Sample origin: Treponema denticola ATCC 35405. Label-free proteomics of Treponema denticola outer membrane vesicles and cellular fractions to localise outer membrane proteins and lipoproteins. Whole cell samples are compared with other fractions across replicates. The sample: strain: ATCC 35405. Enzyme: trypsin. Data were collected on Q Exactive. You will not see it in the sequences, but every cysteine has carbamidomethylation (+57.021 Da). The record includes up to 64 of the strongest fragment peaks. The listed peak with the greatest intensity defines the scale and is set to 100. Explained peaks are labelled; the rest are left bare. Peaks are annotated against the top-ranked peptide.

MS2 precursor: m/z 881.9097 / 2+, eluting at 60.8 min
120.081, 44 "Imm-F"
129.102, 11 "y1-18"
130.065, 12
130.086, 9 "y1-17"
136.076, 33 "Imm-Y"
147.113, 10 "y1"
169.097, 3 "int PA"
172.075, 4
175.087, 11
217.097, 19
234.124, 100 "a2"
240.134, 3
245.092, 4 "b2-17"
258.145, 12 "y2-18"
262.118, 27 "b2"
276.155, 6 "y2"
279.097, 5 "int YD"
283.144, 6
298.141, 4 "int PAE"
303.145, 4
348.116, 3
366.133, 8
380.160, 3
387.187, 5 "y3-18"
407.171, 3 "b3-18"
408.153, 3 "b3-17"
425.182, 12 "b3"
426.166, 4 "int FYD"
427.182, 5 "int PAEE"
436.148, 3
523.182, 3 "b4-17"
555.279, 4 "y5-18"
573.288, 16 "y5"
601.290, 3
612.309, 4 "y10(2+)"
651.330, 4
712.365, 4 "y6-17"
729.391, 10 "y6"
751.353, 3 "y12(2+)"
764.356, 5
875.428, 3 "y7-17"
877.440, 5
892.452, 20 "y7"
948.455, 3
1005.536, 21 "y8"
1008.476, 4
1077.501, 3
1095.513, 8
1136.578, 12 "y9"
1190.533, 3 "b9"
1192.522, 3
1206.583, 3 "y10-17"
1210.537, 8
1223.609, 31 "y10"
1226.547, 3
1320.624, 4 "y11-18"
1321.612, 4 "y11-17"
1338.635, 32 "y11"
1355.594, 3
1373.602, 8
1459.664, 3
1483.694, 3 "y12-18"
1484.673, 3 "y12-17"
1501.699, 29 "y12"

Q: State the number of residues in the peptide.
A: 14 residues in total.

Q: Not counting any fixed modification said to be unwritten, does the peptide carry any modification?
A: No, nothing to report.

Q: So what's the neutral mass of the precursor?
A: That works out to 1761.805 Da: (m/z − 1.00728) × 2.

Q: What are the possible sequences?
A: NFYDSMLYRPAEEK
Match probability: 0.99

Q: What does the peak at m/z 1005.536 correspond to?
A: The ion at m/z 1005.536 is y8, corresponding to the last 8 residues (LYRPAEEK), charge 1+.